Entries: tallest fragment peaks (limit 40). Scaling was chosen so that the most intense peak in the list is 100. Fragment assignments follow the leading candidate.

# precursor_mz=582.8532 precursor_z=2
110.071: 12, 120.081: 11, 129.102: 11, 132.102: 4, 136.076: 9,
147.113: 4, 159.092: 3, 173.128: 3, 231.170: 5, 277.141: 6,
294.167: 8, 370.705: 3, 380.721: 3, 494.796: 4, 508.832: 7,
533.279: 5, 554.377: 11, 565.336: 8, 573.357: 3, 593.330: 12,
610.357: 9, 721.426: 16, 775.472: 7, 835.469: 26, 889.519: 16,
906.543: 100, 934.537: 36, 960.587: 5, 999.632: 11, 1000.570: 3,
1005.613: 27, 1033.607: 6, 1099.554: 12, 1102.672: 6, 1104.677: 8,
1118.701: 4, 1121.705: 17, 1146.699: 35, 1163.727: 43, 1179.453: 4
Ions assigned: y1+ +L 132.10, y2+ +V 231.17, b2+ +HR 294.17, b4+ +WL 593.33, b5+ +K 721.43, b7+ +GG 835.47, b8+ +V 934.54, b9+ +V 1033.61, b2-NH3+ 277.14, b6-H2O++ 380.72, a4+ 565.34, a8+ 906.54, a9+ 1005.61, immonium H 110.07, immonium W 159.09
Top candidate: HRWLKGGVVL
ID confidence: very strong, 99%
Could also be: n/a
Mods: none; Formula: C55H89N17O11; Calculated mass: 1163.6927 Da; Share of listed intensity explained: 52%; Protein: Basigin (BSG, P35613)

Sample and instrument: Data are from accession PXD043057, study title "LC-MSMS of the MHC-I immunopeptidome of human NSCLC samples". The sample was prepared from Homo sapiens. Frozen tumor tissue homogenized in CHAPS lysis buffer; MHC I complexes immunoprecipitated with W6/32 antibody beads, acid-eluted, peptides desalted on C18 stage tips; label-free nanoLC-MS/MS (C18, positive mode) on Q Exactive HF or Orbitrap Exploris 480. The sample: material: lung tumor tissue; clinical group: non-small cell lung carcinoma; extract: MHC class I immunoprecipitation (W6/32), eluted peptides. Was there a digestion step? No, the peptides were measured without protease treatment.